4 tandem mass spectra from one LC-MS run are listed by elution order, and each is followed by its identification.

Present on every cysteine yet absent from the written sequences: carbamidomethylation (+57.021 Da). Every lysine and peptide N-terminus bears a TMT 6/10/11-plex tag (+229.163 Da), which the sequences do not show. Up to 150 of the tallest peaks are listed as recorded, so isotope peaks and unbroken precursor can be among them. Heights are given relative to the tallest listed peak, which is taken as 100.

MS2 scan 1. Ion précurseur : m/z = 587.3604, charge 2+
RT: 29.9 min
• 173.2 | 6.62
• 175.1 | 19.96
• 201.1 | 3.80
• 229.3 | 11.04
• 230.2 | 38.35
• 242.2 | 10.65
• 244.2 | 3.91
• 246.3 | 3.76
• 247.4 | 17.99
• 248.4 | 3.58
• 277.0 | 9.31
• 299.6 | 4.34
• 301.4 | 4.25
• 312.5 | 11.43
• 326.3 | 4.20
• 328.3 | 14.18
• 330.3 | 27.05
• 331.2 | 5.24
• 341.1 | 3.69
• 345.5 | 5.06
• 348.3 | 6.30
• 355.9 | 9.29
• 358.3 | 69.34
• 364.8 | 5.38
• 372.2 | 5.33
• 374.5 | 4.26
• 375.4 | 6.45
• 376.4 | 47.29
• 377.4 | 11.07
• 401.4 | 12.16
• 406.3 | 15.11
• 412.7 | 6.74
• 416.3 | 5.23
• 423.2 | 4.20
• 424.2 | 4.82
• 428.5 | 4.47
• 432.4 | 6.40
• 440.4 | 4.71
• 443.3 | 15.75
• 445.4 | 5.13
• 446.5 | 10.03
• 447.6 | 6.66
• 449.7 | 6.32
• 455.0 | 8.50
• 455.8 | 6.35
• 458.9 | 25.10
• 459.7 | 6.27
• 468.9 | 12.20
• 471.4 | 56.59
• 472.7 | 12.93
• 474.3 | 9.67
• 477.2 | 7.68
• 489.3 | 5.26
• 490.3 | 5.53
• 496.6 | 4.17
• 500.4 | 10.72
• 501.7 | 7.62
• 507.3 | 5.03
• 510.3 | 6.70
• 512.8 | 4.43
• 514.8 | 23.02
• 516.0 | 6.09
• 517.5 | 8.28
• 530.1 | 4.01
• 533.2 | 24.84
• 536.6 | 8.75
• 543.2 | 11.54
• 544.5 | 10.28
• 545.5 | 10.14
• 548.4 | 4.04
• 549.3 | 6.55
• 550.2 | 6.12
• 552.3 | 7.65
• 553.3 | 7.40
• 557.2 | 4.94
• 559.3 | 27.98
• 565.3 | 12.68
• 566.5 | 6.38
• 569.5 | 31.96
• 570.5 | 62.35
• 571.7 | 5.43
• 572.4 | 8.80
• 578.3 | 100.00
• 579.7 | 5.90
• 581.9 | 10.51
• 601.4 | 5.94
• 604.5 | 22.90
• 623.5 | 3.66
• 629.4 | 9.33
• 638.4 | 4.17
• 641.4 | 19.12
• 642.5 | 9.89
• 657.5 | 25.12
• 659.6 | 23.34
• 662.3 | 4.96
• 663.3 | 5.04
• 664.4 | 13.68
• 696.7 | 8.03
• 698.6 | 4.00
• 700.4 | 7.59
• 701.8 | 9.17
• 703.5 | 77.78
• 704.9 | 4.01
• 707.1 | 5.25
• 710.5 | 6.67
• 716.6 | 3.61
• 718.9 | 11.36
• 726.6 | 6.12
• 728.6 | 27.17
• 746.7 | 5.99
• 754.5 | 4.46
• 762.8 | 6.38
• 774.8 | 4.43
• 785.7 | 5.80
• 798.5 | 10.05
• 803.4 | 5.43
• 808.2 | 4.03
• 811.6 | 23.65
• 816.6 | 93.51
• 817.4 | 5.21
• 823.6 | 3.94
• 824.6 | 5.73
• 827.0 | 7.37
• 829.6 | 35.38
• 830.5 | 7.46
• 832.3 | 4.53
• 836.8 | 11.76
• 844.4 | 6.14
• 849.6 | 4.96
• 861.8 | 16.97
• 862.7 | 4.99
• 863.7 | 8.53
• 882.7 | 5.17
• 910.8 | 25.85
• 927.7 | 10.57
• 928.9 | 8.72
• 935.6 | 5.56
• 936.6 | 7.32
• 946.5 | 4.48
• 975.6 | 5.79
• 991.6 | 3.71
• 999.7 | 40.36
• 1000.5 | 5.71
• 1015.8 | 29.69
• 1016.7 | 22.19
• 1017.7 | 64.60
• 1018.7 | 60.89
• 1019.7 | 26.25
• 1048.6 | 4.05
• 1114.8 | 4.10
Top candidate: QIVSATVAR (confident)
Measured neutral mass: 1172.706 Da
Fragment ions:
175.1	y1
246.3	y2
328.3	y3-NH3
330.3	a1
358.3	b1
443.3	a2
446.5	y4
471.4	b2
500.4	y5-NH3
517.5	y5
570.5	b3
571.7	b3 iso1
578.3	prec-H2O^2
604.5	y6
657.5	b4
703.5	y7
710.5	b5-H2O
728.6	b5
798.5	y8-H2O
811.6	b6-H2O
816.6	y8
817.4	y8 iso1
829.6	b6
830.5	b6 iso1
910.8	b7-H2O
999.7	b8
1000.5	b8 iso1

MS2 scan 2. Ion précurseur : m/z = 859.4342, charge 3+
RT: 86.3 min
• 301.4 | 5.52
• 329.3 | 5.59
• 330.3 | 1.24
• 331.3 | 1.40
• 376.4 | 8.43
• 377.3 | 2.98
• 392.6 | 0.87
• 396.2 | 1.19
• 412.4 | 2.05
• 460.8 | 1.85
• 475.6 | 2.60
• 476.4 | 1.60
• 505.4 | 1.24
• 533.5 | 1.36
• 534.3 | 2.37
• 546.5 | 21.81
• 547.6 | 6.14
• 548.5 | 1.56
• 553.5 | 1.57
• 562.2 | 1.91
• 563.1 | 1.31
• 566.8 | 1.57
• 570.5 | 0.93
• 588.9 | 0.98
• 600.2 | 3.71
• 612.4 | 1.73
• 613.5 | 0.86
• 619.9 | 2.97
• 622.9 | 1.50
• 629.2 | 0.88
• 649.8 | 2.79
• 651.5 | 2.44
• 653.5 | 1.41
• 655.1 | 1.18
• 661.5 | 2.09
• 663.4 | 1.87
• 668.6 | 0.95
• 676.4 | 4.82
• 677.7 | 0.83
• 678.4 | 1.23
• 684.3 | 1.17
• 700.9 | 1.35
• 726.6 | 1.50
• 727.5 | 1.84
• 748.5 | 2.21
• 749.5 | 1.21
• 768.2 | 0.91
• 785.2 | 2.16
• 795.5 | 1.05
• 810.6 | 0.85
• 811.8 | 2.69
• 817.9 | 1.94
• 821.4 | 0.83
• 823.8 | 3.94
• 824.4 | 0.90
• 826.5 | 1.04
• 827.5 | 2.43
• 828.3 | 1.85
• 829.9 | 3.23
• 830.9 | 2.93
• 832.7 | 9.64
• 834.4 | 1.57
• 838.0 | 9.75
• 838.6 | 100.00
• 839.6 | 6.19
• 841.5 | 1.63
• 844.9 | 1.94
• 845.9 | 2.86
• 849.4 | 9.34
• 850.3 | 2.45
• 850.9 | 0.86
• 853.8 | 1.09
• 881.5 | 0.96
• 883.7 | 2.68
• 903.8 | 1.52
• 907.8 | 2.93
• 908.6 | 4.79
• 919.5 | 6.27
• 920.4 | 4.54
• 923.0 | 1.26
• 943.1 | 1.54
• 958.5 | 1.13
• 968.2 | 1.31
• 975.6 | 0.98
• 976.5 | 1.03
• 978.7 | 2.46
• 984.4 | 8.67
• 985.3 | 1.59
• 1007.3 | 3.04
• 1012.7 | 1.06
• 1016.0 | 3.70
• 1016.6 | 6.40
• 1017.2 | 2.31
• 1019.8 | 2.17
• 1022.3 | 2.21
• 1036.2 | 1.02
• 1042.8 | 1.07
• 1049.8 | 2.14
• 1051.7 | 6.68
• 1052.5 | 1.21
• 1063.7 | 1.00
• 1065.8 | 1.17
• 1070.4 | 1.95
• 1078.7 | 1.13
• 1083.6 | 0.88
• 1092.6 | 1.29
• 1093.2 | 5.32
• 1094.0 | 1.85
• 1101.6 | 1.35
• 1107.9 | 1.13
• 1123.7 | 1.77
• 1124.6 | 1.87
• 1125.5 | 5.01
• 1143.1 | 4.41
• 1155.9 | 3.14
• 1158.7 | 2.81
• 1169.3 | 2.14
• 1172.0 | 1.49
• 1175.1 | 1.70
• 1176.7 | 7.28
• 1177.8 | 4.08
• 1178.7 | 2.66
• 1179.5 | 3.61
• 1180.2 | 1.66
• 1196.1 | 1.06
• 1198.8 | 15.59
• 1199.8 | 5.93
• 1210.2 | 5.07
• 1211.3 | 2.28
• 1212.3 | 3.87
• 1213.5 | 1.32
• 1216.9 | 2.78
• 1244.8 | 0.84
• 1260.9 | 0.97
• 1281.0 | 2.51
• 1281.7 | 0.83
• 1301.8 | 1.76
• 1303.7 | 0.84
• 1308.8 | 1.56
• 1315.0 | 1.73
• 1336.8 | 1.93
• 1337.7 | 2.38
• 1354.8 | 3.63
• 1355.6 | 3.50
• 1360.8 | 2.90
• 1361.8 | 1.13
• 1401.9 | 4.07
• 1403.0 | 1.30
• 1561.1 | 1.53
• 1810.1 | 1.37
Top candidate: VM(ox)AENEFGVGVPTETSDAVK + a sodium ion in place of a proton (+21.982 Da) (site open) (probable)
Measured neutral mass: 2575.281 Da
Fragment ions:
329.3	b1
376.4	y1
377.3	y1 iso1
546.5	y3
547.6	y3 iso1
661.5	y4
676.4	b4
748.5	y5
749.5	y5 iso1
849.4	y6
850.3	y6 iso1
919.5	b6
920.4	b6 iso1
1198.8	y9
1199.8	y9 iso1
1337.7	y11-NH3
1354.8	y11
1355.6	y11 iso1
1360.8	b11-H2O
1361.8	b11-H2O iso1

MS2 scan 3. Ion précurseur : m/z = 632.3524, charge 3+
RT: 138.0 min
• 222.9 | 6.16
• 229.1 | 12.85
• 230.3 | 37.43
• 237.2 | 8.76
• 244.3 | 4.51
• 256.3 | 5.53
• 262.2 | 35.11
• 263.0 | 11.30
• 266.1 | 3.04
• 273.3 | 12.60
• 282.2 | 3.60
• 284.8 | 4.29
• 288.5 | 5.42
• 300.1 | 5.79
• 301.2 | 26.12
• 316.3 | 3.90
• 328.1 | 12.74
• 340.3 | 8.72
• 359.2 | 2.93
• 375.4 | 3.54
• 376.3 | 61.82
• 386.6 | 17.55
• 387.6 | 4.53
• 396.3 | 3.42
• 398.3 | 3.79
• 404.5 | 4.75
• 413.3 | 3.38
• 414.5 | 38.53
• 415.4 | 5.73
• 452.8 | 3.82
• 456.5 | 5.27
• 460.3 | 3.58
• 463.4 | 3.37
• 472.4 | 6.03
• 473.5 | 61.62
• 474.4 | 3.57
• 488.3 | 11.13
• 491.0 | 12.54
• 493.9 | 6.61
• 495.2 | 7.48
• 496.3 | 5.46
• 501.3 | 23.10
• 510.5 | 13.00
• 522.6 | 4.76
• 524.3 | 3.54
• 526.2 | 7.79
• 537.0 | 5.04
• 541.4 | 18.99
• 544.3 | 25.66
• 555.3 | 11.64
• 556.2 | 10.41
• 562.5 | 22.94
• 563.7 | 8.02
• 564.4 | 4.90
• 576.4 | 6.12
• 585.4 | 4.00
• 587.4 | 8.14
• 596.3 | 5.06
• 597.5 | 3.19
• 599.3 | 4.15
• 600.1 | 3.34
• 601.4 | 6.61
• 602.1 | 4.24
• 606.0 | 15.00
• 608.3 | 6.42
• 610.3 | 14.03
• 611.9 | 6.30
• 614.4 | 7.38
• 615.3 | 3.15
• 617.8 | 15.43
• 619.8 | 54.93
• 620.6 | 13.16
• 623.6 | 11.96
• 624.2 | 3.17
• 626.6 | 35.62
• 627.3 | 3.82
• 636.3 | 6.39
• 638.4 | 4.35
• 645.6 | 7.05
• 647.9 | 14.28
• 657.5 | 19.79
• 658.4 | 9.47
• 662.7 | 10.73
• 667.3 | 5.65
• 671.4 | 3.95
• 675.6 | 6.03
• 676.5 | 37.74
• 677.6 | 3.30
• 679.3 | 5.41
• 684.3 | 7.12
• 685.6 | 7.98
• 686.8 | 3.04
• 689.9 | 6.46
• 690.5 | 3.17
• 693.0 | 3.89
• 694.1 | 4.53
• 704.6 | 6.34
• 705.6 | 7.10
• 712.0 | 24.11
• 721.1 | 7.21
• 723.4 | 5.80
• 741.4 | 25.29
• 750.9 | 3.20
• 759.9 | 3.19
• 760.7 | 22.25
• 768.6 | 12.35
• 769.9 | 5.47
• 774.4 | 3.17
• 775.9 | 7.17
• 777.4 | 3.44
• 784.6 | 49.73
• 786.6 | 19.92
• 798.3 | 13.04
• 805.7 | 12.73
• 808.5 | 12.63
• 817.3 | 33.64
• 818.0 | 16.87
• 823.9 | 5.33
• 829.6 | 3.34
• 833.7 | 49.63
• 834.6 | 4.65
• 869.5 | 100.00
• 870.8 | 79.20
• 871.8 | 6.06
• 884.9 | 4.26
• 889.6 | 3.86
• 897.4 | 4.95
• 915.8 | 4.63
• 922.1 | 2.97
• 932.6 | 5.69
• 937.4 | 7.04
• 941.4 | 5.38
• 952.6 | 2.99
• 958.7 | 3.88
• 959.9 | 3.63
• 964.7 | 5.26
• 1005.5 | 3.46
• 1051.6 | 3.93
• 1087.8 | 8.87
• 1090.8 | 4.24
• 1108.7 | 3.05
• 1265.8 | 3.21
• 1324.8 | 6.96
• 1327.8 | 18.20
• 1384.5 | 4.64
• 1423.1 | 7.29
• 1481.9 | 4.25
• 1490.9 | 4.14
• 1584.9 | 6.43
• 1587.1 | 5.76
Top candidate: ALPFWNEEIAPK + a sodium ion in place of a proton (+21.982 Da) (site open) (probable)
Measured neutral mass: 1894.035 Da
Fragment ions:
237.2	y2^2
273.3	a1
301.2	b1
376.3	y1
414.5	b2
415.4	b2 iso1
473.5	y2
474.4	y2 iso1
544.3	y3 or b7^2
619.8	b8^2 or y8^2
626.6	prec-H2O^3
657.5	y4
676.5	b9^2
693.0	y9^2
712.0	b10^2
741.4	y10^2
760.7	b11^2
798.3	y11^2
808.5	y5
958.7	b6
1051.6	y7
1087.8	b7
1481.9	y10

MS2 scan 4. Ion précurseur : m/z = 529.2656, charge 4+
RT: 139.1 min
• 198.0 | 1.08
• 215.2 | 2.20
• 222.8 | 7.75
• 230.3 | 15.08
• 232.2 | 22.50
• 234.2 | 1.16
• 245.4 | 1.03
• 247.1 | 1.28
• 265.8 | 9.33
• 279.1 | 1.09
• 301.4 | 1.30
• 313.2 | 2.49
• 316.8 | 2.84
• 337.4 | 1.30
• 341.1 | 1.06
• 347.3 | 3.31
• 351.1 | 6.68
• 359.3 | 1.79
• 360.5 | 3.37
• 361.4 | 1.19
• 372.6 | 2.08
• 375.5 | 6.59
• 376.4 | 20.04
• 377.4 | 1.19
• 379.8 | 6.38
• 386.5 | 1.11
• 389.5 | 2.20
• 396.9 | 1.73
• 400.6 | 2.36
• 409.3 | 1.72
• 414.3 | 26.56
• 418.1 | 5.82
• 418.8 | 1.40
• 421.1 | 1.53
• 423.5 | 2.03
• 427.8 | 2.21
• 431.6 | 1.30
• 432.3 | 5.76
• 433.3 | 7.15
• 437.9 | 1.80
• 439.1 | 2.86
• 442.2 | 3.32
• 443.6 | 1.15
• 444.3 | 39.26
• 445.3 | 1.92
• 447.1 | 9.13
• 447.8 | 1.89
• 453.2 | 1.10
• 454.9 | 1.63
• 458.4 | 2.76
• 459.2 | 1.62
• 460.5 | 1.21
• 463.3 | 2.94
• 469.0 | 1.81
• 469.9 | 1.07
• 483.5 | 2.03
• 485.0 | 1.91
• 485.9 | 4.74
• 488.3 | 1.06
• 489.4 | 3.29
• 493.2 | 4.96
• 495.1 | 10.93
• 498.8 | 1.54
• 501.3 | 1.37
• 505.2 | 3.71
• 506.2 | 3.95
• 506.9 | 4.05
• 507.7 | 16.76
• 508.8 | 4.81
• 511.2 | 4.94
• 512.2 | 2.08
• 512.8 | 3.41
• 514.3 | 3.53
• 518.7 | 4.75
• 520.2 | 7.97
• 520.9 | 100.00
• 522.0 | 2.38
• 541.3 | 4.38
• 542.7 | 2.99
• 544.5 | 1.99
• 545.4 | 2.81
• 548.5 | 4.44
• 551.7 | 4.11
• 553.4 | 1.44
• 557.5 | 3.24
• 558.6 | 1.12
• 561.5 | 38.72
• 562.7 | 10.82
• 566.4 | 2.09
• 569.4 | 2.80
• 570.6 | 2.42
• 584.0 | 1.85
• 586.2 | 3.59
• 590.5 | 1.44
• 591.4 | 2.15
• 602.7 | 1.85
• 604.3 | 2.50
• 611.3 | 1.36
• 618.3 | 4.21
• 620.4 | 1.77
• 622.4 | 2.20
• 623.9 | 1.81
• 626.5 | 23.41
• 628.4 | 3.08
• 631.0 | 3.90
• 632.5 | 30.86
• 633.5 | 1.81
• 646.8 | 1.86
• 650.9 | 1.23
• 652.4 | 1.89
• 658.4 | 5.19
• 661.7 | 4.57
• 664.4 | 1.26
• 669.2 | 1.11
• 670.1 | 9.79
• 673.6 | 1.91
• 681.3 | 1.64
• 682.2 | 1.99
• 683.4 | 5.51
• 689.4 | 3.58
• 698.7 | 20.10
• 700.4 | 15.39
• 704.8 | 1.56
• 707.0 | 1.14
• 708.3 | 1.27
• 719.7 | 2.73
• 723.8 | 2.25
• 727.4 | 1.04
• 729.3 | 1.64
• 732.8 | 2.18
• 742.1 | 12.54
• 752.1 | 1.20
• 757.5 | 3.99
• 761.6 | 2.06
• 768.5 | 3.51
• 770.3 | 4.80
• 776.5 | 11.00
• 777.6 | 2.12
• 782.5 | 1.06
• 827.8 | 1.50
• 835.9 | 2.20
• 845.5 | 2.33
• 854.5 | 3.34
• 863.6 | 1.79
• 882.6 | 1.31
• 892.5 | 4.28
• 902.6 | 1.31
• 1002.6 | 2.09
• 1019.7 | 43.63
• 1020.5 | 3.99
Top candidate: AIFASGSPFDPVTLPDGR and a calcium ion in place of two protons (+37.947 Da), position not fixed by the fragments (probable)
Measured neutral mass: 2113.033 Da
Fragment ions:
215.2	y2-NH3
232.2	y2
414.3	b2
444.3	y4
445.3	y4 iso1
561.5	b3
626.5	y11^2
632.5	b4
633.5	b4 iso1
658.4	y6
670.1	y12^2
698.7	y13^2
742.1	y14^2
757.5	y7
776.5	b6
845.5	b7-H2O
854.5	y8

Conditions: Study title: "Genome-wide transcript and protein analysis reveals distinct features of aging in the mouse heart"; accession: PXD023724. Organism of origin: Mus musculus. Recorded for this sample: strain: Diversity Outbred; material: heart; mixed in run: 10 mice of ages 6, 12 and 18 months, both sexes. Digestion of the proteins employed trypsin. Spectra were acquired by CID fragmentation; the instrument was Orbitrap Fusion. The fragment scans are low resolution (about ±0.5 m/z).